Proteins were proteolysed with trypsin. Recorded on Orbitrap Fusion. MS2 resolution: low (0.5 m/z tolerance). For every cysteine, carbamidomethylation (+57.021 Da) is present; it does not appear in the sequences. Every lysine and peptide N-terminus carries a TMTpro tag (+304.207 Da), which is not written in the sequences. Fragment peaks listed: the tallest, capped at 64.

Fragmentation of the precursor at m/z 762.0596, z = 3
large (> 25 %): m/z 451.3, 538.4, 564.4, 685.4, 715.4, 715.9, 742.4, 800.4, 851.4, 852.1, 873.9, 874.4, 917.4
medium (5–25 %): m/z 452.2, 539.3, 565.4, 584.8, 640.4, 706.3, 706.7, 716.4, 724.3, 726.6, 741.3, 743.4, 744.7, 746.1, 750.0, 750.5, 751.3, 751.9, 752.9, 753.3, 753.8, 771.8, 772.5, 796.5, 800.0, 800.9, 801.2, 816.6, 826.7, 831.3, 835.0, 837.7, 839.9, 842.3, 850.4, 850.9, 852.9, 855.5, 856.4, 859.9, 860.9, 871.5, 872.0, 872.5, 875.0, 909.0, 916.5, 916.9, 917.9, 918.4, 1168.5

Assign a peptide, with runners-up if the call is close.
#1 MTNCEDINFLGFSK - 0.99

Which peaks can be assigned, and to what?
451.3 -> y1, 452.2 -> y1 13C, 538.4 -> y2, 539.3 -> y2 13C, 584.8 -> b7^2+, 685.4 -> y3, 715.4 -> b9^2+, 742.4 -> y4, 743.4 -> y4 13C, 771.8 -> b10^2+, 800.4 -> b11^2+, 855.5 -> y5, 856.4 -> y5 13C, 873.9 -> b12^2+, 917.4 -> b13^2+, 1168.5 -> b7

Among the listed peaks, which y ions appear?
y1, y2, y3, y4 and y5.